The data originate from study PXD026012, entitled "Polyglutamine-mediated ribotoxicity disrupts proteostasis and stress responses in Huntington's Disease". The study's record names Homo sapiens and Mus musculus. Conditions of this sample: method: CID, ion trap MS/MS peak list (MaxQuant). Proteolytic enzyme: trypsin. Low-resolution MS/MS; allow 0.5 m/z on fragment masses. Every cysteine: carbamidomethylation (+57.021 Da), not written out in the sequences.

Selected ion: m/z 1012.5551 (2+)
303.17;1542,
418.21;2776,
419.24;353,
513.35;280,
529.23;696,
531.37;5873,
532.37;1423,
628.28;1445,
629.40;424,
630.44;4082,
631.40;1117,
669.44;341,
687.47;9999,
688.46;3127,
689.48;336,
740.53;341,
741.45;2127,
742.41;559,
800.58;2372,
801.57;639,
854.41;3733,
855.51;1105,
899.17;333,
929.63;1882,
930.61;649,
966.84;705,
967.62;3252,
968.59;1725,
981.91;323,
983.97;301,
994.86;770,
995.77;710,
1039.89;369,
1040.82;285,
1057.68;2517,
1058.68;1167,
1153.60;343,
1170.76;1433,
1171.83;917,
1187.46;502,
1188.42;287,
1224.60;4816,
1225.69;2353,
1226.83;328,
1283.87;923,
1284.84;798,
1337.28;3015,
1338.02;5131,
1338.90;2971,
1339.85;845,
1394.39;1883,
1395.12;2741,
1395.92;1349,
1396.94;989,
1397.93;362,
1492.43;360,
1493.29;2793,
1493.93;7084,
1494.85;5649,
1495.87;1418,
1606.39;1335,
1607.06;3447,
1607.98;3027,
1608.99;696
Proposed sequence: (+43.01)-AVDEAVILLQEIGVLDQR, probability 90%
Chemical formula: C88H150N24O30 | Calculated mass: 2023.0950 Da | Cleavages seen: 12 of 17 | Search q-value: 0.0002 | Neutral mass: 2023.096 Da | Residues whose order the peaks leave open: A1-A5, Q17-R18
Peak labels: 687.47 = y6 | 1493.93 = b14 | 531.37 = y4 | 1494.85 = b14 isotope | 1338.02 = b12 | 1224.60 = b11 | 630.44 = y5 | 854.41 = b8 | 1607.06 = b15 | 967.62 = b9 | 688.46 = y6 isotope | 1607.98 = b15 isotope | 1338.90 = b12 isotope | 418.21 = y3 | 1057.68 = y9 | 800.58 = y7 | 1225.69 = b11 isotope | 741.45 = b7 | 929.63 = y8 | 968.59 = b9 isotope | 303.17 = y2 | 628.28 = b6 | 1170.76 = y10 | 532.37 = y4 isotope | 1058.68 = y9 isotope | 631.40 = y5 isotope | 855.51 = b8 isotope | 1283.87 = y11 | 1171.83 = y10 isotope | 1284.84 = y11 isotope | 529.23 = b5 | 930.61 = y8 isotope | 801.57 = y7 isotope | 742.41 = b7 isotope | 629.40 = b6 isotope | 419.24 = y3 isotope | 1153.60 = y10-NH3 | 669.44 = y6-H2O | 513.35 = y4-H2O